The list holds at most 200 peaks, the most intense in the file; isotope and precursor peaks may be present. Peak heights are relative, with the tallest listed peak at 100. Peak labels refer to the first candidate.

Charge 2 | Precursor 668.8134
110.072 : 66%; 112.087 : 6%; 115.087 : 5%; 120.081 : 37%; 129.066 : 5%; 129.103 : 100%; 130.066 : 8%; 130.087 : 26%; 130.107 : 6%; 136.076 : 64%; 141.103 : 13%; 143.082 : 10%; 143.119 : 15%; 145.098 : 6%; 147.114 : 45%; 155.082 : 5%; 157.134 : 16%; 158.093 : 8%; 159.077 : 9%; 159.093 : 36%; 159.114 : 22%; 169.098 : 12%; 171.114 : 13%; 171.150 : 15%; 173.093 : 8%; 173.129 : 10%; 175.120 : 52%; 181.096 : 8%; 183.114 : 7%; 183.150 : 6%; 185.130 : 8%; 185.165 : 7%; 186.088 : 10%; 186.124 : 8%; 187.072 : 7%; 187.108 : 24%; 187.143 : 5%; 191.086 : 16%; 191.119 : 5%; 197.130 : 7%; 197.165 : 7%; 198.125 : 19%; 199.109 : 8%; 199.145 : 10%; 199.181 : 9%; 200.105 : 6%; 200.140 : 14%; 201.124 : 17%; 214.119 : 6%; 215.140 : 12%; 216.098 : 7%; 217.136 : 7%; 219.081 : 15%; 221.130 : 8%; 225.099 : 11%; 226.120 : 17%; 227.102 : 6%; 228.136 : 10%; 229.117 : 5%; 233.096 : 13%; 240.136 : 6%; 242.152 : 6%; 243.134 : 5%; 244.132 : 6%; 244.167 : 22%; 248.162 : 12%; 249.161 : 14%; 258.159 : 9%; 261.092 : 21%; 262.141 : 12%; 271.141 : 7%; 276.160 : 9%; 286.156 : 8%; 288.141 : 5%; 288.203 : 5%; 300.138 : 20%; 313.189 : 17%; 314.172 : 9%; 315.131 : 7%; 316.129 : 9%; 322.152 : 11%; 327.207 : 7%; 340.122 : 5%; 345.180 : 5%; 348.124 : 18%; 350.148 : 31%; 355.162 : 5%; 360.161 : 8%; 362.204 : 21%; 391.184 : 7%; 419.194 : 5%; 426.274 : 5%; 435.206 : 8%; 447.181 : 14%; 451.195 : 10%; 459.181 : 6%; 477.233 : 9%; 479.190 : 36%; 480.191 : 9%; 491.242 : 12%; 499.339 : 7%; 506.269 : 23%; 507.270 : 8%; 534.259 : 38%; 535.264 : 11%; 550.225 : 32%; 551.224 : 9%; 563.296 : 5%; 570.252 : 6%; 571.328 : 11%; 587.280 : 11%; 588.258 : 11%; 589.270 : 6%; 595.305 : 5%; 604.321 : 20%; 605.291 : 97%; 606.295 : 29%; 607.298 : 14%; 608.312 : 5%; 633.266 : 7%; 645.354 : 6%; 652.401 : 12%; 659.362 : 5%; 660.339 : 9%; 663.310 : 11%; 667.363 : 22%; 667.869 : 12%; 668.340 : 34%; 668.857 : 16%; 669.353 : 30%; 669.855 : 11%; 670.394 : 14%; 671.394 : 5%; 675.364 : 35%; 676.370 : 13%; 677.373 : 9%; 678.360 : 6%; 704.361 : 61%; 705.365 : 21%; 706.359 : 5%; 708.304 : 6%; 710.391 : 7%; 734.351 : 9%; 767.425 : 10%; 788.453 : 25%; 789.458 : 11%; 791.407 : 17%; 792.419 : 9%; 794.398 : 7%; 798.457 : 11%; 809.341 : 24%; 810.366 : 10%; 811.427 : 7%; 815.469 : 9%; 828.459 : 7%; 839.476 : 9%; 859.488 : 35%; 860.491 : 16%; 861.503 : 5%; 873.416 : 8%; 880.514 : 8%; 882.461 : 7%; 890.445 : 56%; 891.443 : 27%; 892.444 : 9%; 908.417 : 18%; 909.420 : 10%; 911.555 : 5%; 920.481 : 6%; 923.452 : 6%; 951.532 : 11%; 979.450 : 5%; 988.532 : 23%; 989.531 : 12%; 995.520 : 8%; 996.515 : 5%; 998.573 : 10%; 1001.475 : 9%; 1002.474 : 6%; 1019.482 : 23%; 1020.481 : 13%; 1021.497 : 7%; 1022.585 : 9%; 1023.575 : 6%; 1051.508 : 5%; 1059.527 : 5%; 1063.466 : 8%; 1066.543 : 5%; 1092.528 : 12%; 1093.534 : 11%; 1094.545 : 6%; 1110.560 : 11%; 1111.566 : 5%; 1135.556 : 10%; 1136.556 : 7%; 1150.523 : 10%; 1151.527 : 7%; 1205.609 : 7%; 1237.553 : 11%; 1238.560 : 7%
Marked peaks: 129.103 [y1-H2O]; 605.291 [y6]; 704.361 [y7]; 890.445 [y8]; 147.114 [y1]; 534.259 [y5]; 159.093 [immonium W]; 606.295 [y6 isotope]; 891.443 [y8 isotope]; 130.087 [y1-NH3]; 187.108 [b2]; 1019.482 [y9]; 159.114 [a2]; 705.365 [y7 isotope]; 362.204 [y3]; 300.138 [b3-H2O]; 348.124 [int SME]; 607.298 [y6 2nd isotope]; 1020.481 [y9 isotope]; 248.162 [y2]; 169.098 [b2-H2O]; 535.264 [y5 isotope]; 587.280 [y6-H2O]; 1237.553 [y11]; 228.136 [int VAG]; 1150.523 [y10]; 892.444 [y8 2nd isotope]; 1001.475 [y9-H2O]; 477.233 [y4]; 873.416 [y8-NH3]; 1151.527 [y10 isotope]; 1238.560 [y11 isotope]; 130.107 [y1-H2O isotope]; 1002.474 [y9-H2O isotope]; 345.180 [y3-NH3]
Rank 1: VSMEWVAGDNTK [0.99]
Molecular formula: C57H89N15O20S; Monoisotopic mass: 1335.6129 Da; Share of listed intensity explained: 30%; Bonds covered: 11 of 11; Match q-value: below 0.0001; Measured neutral mass: 1335.612 Da; Residues the ladder does not order: none

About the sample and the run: Enzymatic digestion was performed using trypsin. The experiment used HCD for fragmentation.